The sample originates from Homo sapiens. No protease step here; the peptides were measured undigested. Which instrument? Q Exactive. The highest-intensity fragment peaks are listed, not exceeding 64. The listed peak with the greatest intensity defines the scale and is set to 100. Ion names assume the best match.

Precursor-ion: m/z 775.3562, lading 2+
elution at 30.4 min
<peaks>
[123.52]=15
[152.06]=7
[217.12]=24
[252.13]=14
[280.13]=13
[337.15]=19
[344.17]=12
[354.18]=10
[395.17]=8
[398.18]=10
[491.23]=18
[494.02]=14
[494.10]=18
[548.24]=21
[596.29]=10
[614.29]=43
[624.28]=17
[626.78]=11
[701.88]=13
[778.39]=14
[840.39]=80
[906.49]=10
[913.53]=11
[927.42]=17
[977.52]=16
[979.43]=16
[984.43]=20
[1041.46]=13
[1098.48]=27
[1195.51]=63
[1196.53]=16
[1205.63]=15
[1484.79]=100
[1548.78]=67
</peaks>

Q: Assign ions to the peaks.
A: 217.12 y2 +PT, 354.18 y3 +H, 614.29 y5 +PY, 840.39 y7 +PE, 927.42 y8 +S, 984.43 y9 +G, 1041.46 y10 +G, 1098.48 y11 +G, 1195.51 y12 +P, 626.78 y13++ +G, 1196.53 b13, 596.29 y5-H2O, 280.13 b3-H2O, 337.15 b4-H2O, 491.23 b6-H2O, 548.24 b7-H2O, 398.18 internal-PYH, 624.28 internal-PEPYH

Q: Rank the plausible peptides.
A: EPAGPGGGSPEPYHPT, 0.99

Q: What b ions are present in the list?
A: b13.